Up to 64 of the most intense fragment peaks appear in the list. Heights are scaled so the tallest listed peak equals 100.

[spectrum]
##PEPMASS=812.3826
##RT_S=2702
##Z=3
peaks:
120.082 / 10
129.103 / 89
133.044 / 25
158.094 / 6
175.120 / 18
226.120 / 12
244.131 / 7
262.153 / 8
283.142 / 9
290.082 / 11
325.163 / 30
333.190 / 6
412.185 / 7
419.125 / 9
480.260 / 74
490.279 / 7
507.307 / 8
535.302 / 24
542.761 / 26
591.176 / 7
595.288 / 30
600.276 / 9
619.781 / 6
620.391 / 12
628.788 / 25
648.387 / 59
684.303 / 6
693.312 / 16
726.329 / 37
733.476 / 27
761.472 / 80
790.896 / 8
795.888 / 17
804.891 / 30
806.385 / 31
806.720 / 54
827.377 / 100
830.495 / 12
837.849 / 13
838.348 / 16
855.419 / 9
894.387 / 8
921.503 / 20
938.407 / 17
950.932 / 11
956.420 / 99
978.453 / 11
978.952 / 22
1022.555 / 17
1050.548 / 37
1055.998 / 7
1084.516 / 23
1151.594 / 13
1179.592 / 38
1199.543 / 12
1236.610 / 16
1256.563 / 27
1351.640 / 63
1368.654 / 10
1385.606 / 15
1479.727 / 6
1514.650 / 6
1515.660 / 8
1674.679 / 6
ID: [-17.0265]-QGRPILIC[+57.0215]EEGDKETMDFASR 0.99
Modifications: cyclisation to pyroglutamate on the N-terminus and carbamidomethylation on C8; Molecular formula: C102H163N29O36S2; Calculated mass: 2434.1257 Da; Error: +0.1 ppm; Share of listed intensity explained: 89%; Bond coverage: 17 of 20; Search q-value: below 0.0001; Observed mass: 2434.126 Da
Peak assignments:
175.120,y1
262.153,y2
333.190,y3
480.260,y4
595.288,y5
726.329,y6
827.377,y7
956.420,y8
1084.516,y9
542.761,y9 2+
1199.543,y10
600.276,y10 2+
1256.563,y11
628.788,y11 2+
1385.606,y12
693.312,y12 2+
1514.650,y13
1674.679,y14
837.849,y14 2+
894.387,y15 2+
950.932,y16 2+
1055.998,y18 2+
325.163,b3
535.302,b5
648.387,b6
761.472,b7
921.503,b8
1050.548,b9
1179.592,b10
1236.610,b11
1351.640,b12
1479.727,b13
804.891,b14 2+
855.419,b15 2+
978.453,b17 2+
158.094,y1-NH3
938.407,y8-H2O
619.781,y11-H2O 2+
684.303,y12-H2O 2+
795.888,b14-H2O 2+
507.307,a5
620.391,a6
733.476,a7
1022.555,a9
1151.594,a10
806.385,precursor-H2O 3+
806.720,precursor-NH3 3+
244.131,int DK
290.082,int C[+57.0215]E
419.125,int C[+57.0215]EE
120.082,imm F
133.044,imm C(cam)
838.348,y14 2+ iso1
978.952,b17 2+ iso1
1515.660,y13 iso1

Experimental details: The sample was obtained from Trichoplusia ni. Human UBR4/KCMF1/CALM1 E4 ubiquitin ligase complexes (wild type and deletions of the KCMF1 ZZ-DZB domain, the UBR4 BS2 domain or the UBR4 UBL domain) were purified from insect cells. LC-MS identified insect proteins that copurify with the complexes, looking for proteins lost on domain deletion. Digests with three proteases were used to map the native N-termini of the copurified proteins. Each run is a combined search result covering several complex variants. Conditions of this sample: strain: High Five cells; material: purified recombinant human UBR4/KCMF1/CALM1 complex with copurified insect proteins; extract: HisTrap affinity and size-exclusion purification. The protein sample was treated with trypsin for digestion. The spectra come from Orbitrap Exploris 480, and fragmentation was by HCD.